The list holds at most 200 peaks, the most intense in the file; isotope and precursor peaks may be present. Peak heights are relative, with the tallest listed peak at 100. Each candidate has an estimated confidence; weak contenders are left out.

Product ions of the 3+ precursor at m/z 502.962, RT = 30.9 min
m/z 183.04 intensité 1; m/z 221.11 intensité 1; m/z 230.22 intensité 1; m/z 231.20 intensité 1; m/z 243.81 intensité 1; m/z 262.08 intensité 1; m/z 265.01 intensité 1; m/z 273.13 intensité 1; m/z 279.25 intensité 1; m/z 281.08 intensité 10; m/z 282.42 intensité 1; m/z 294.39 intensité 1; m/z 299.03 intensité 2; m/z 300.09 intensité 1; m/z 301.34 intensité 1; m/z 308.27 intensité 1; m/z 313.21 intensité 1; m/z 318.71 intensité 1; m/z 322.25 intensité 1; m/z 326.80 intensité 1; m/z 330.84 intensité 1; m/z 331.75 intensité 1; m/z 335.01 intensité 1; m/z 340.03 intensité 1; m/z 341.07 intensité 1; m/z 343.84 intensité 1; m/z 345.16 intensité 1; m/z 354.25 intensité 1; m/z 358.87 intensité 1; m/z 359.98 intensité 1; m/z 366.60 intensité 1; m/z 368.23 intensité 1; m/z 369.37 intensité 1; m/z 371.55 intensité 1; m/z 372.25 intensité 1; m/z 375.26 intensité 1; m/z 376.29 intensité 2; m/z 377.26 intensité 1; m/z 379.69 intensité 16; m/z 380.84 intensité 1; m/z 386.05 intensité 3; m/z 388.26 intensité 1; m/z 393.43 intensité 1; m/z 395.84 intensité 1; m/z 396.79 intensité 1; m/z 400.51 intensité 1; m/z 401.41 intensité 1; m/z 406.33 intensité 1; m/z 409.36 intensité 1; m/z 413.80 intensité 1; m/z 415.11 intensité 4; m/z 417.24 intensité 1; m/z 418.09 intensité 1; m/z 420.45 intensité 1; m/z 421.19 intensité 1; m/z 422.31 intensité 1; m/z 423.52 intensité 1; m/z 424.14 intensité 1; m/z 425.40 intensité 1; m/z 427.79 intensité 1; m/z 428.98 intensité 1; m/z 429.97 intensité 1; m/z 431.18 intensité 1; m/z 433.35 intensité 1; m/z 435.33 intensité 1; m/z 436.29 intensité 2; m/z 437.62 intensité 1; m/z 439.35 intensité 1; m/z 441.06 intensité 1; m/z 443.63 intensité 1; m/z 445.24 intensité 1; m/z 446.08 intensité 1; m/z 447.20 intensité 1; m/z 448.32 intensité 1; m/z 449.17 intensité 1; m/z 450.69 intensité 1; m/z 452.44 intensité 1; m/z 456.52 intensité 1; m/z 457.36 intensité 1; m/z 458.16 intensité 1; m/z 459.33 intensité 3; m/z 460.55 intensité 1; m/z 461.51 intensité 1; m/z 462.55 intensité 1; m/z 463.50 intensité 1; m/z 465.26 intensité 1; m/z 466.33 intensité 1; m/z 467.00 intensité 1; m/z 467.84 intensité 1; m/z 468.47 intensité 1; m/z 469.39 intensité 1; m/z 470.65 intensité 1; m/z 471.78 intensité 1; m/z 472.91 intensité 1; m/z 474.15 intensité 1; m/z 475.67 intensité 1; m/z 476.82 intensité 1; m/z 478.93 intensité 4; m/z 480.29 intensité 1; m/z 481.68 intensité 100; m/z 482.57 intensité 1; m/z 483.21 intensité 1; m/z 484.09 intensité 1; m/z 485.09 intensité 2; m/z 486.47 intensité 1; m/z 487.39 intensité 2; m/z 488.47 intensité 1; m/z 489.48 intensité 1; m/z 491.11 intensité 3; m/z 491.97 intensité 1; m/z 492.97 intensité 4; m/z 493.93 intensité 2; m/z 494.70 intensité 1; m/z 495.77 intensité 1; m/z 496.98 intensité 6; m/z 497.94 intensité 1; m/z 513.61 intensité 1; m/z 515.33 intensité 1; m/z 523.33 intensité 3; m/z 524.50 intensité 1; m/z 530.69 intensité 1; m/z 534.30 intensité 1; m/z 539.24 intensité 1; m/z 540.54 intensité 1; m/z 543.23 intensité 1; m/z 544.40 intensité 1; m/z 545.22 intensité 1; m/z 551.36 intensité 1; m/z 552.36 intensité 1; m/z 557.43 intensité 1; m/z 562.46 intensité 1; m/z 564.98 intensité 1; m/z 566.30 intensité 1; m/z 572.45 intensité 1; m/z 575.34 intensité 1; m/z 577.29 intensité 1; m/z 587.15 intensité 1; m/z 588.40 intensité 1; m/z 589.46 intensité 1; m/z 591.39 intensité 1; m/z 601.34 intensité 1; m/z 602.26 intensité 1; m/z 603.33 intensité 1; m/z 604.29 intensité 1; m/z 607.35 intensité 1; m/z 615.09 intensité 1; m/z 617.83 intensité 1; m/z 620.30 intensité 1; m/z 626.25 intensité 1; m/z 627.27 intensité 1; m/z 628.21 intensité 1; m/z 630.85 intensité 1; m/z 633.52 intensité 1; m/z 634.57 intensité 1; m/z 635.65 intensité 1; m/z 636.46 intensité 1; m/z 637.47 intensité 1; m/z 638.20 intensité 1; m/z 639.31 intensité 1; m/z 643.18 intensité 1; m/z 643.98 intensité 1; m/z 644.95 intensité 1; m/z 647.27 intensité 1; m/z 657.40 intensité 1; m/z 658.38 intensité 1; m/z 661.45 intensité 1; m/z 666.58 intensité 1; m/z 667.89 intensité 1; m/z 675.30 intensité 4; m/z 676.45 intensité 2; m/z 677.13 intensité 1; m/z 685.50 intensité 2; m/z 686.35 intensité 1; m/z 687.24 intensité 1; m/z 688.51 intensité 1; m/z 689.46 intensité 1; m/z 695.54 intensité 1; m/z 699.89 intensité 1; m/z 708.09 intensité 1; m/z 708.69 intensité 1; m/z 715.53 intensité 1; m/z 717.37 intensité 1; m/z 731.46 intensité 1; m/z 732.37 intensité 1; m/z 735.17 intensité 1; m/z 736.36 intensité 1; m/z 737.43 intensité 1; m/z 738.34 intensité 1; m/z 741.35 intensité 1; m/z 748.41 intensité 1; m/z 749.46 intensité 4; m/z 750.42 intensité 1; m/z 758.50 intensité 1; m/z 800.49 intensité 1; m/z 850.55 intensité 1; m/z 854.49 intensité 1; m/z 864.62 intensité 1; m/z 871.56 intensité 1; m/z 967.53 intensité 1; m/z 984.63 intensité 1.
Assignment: (tmt)-RQEDLIM(ox)K(tmt)
Probability correct: 99%
Mods: a TMT 6/10/11-plex tag on the N-terminus, oxidation on M7 and a TMT 6/10/11-plex tag on K8
Elemental formula: C59[13C]8H117N15[15N]2O19S
Monoisotopic mass: 1505.8641 Da
Bonds covered: 3 of 7
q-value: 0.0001
Protein match: Transcription initiation factor TFIID subunit 7 (TAF7, Q15545)
Protein positions: 301-308
Species: Homo sapiens
Observed mass: 1505.864 Da
Order not shown by the fragments: R1-D4, M7-K8
What each peak is:
379.69  b4(2+)
496.98  p-H2O(3+)
749.46  y4
492.97  b6(2+)
523.33  y2
436.29  b5(2+)
750.42  y4 M+1
524.50  y2 M+1

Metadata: The sample material stems from Homo sapiens. The digest was prepared with trypsin. Run on Orbitrap Fusion Lumos, fragmented with CID. MS2 resolution: low (0.5 m/z tolerance).